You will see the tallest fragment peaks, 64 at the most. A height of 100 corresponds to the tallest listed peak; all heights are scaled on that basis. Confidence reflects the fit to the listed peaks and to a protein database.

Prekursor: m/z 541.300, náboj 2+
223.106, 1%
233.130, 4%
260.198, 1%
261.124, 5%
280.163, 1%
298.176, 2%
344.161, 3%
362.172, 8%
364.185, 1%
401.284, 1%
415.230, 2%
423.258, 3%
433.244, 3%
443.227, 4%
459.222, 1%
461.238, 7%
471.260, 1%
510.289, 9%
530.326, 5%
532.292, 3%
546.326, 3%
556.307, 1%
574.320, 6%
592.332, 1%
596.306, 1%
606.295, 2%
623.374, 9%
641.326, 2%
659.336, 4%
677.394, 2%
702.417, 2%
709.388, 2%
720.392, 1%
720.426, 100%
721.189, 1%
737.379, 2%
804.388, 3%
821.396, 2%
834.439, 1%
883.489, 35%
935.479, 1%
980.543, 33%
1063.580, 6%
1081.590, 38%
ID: TPYPLSYLK [almost certain]
Mods: none; Formula: C53H80N10O14; Theoretical neutral mass: 1080.5855 Da; Share of listed intensity explained: 86%; From protein: Beta-hexosaminidase Amuc_2136 (Amuc_2136, B2UPR7); Organism: Akkermansia muciniphila
Explained peaks:
260.198 y2
261.124 int PY
280.163 int PLS-H2O
298.176 int PLS
344.161 b3-H2O
362.172 b3
364.185 int LSY
423.258 y3
433.244 y7-H2O 2+
459.222 b4
461.238 int YPLS
471.260 int PYPL
510.289 y4
532.292 precursor-H2O 2+
574.320 int PLSYL
623.374 y5
641.326 b6-H2O
659.336 b6
702.417 y6-H2O
720.426 y6
804.388 b7-H2O
883.489 y7
935.479 b8
980.543 y8
1081.590 precursor

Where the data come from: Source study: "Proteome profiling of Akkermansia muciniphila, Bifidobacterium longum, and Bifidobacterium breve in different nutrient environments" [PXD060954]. Species sampled: Akkermansia muciniphila ATCC BAA-835. Digestion enzyme: trypsin. Instrument | timsTOF Pro.